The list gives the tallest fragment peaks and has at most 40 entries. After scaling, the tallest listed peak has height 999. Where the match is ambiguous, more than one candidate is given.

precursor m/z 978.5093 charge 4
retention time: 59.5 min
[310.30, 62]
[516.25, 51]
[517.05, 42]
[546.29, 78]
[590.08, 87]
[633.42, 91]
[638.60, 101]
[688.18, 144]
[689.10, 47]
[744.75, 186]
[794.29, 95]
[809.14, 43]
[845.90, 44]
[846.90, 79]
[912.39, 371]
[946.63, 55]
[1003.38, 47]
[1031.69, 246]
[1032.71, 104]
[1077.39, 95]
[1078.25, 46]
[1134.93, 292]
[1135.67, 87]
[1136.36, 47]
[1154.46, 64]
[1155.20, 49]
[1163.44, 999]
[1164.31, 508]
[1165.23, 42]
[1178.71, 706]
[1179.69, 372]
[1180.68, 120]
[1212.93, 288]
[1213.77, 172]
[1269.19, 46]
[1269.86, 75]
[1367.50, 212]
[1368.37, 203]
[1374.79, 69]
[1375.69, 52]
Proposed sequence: (+304.21)-QLSPTEAFPVLVGDM(+15.99)DNSGSLNAQVIHQLSPGLR 0.90
Modifications: an iTRAQ 8-plex tag on the N-terminus and oxidation on M15 | Formula: C163[13C]7H276N47[15N]O55S | Calculated monoisotopic mass: 3910.0202 Da | Precursor error: -3.1 ppm | Matched intensity: 65% | Bond coverage: 10 of 33 | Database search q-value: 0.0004 | Neutral mass: 3910.008 Da | Order not fixed by the main ion series: Q1-L2, P4-A7, M15-R34
Peak labels:
[310.30, 62] <?>
[516.25, 51] <?>
[517.05, 42] <?>
[546.29, 78] <b2+>
[590.08, 87] <b8++>
[633.42, 91] <b3+>
[638.60, 101] <b9++>
[688.18, 144] <b10++>
[689.10, 47] <?>
[744.75, 186] <b11++>
[794.29, 95] <b12++>
[809.14, 43] <?>
[845.90, 44] <?>
[846.90, 79] <?>
[912.39, 371] <?>
[946.63, 55] <?>
[1003.38, 47] <?>
[1031.69, 246] <b7+>
[1032.71, 104] <b7+ M+1>
[1077.39, 95] <y20++>
[1078.25, 46] <?>
[1134.93, 292] <y21++>
[1135.67, 87] <?>
[1136.36, 47] <?>
[1154.46, 64] <?>
[1155.20, 49] <?>
[1163.44, 999] <y22++>
[1164.31, 508] <?>
[1165.23, 42] <?>
[1178.71, 706] <b8+>
[1179.69, 372] <b8+ M+1>
[1180.68, 120] <?>
[1212.93, 288] <y23++>
[1213.77, 172] <?>
[1269.19, 46] <y24++>
[1269.86, 75] <?>
[1367.50, 212] <y26++>
[1368.37, 203] <?>
[1374.79, 69] <b10+>
[1375.69, 52] <b10+ M+1>

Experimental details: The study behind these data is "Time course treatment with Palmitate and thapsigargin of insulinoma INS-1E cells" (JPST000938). Organism of origin: Rattus rattus. Digest: trypsin. Precursors were fragmented using CID; instrument: LTQ Orbitrap Velos. The fragment scans are low resolution (about ±0.5 m/z).